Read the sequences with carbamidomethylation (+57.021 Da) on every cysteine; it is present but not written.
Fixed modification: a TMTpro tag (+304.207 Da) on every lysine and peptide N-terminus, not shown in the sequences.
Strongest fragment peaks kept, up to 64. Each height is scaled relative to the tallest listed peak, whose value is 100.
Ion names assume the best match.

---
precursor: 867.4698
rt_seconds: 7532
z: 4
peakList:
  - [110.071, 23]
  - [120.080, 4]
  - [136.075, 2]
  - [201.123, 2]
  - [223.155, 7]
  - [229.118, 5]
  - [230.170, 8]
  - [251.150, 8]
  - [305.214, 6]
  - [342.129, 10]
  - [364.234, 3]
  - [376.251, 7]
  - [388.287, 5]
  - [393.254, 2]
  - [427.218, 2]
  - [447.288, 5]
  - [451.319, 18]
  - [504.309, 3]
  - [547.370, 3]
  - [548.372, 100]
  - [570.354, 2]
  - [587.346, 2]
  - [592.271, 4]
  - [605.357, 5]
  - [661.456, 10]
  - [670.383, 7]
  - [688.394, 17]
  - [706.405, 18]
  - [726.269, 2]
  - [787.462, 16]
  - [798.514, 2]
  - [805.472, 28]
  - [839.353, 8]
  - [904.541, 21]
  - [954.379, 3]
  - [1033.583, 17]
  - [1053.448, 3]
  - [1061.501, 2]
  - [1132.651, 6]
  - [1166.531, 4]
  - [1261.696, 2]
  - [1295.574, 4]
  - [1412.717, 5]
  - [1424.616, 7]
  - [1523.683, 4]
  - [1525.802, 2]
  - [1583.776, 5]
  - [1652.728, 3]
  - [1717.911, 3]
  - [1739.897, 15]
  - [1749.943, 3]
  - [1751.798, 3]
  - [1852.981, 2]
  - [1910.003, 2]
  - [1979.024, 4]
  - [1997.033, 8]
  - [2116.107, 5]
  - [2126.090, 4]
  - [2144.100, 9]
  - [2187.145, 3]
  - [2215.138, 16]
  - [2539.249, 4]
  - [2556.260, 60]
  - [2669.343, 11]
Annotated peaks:
Imm-H	110.071
Imm-F	120.080
int. TV	201.123
int. IH-CO	223.155
int. VE	229.118
int. IH	251.150
cleaved tag	305.214
int. PED	342.129
int. IHI	364.234
b1+	376.251
b2+	447.288
y1+	451.319
b3+	504.309
y2+	548.372
b4-H2O+	587.346
int. PEDIH	592.271
b4+	605.357
y3+	661.456
b5-H2O+	688.394
b5+	706.405
b6-H2O+	787.462
y4+	798.514
b6+	805.472
b7+	904.541
b8+	1033.583
b9+	1132.651
b10+	1261.696
b11+	1412.717
b12+	1525.802
b14+	1739.897
b15+	1852.981
b16+	1910.003
b17-H2O+	1979.024
b17+	1997.033
a18+	2116.107
b18-H2O+	2126.090
b18+	2144.100
a19+	2187.145
b19+	2215.138
b22+	2556.260
b23+	2669.343
Putative IDs: {"AAGTTVVEVEEIVDIGSFAPEDIHIPK, carrying a sodium ion in place of a proton (+21.982 Da) at an undetermined site": 0.90}
From protein: Succinyl-CoA:3-ketoacid coenzyme A transferase 1, mitochondrial (Oxct1, Q9D0K2) | Organism: Mus musculus | Precursor neutral mass: 3465.850 Da

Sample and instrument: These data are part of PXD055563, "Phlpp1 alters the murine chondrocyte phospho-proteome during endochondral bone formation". Sample species: Mus musculus. Sample conditions: material: chondrocytes; extract: total protein (unenriched); fraction: 10. Protease for the digest: trypsin. These spectra were measured on Orbitrap Fusion Lumos.